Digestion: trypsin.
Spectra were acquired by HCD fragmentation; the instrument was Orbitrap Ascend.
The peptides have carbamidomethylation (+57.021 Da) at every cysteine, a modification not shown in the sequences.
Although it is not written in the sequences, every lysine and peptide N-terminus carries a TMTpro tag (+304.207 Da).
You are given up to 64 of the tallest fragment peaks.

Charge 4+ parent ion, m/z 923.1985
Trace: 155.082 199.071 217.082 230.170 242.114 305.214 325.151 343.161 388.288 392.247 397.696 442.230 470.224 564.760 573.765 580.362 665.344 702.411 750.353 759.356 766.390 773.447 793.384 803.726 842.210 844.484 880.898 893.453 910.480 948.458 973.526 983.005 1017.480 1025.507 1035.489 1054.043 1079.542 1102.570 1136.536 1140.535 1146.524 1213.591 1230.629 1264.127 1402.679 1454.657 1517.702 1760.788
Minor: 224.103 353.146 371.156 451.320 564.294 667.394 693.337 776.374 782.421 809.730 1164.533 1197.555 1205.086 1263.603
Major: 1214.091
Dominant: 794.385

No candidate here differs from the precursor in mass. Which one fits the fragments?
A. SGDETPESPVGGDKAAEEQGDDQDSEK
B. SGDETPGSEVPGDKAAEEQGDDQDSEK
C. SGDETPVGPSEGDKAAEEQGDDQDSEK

SGDETPGSEVPGDKAAEEQGDDQDSEK, choice B. Matched b and y fragment ions: 16 for A, 22 for B and 16 for C.

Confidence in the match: very strong
What each peak is: 451.320 = y1 +K; 580.362 = y2 +E; 667.394 = y3 +S; 782.421 = y4 +D; 910.480 = y5 +Q; 1025.507 = y6 +D; 1140.535 = y7 +D; 1197.555 = y8 +G; 1454.657 = y10 +EQ; 1079.542 = y14++; 1214.091 = y17++ +PGD; 809.730 = y17+++; 392.247 = b1 +S; 564.294 = b3 +GD; 693.337 = b4 +E; 794.385 = b5 +T; 948.458 = b7 +PG; 1035.489 = b8 +S; 1164.533 = b9 +E; 1263.603 = b10 +V; 983.005 = b14++; 1054.043 = b16++ +AA; 893.453 = y5-NH3; 1205.086 = y17-H2O++; 776.374 = b5-H2O; 1017.480 = b8-H2O; 1146.524 = b9-H2O; 665.344 = a4; 766.390 = a5; 1136.536 = a9; 155.082 = internal-PG; 199.071 = internal-SE-H2O; 217.082 = internal-SE; 224.103 = internal-PGS-H2O; 242.114 = internal-PGS; 343.161 = internal-TPGS; 371.156 = internal-PGSE; 470.224 = internal-PGSEV; 702.411 = internal-PGDK; 773.447 = internal-PGDKA; 844.484 = internal-PGDKAA; 305.214 = tag ion